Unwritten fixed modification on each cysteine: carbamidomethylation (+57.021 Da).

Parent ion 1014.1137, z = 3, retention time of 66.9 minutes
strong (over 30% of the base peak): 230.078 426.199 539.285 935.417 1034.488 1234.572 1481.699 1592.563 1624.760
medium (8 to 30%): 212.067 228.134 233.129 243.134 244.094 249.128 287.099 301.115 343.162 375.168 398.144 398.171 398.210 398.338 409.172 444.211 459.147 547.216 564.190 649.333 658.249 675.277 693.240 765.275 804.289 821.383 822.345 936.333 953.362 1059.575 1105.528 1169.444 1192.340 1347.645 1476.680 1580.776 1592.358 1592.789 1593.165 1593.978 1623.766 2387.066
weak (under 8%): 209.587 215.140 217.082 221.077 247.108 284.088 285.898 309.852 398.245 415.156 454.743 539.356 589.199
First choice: KASFSQGDNVAELEFPYNGDQYDSEVM
Confidence: 0.90
Modified residues: none; Formula: C132H190N32O49S; Bond coverage: 10 of 26; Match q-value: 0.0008; Protein's organism: Schistosoma mansoni; Neutral mass: 3039.319 Da; Order not fixed by the main ion series: K1-Q6, G7-D8, P16-E25, V26-M27
Peaks accounted for: {"b12": 1234.572, "b10": 1034.488, "b9": 935.417, "y2": 249.128, "b11": 1105.528, "int QGD": 301.115, "int PYNGD": 547.216, "int PYN": 375.168, "b14": 1476.680, "b8": 821.383, "b15": 1623.766, "b13": 1347.645, "int GDN": 287.099, "b6": 649.333, "int PYNGDQ": 675.277, "int QGDN": 415.156}

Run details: The sample analysed here came from Schistosoma mansoni. Experimental condition: material: esophageal fragment; time: adult, 45 days after mouse infection. Digest: trypsin.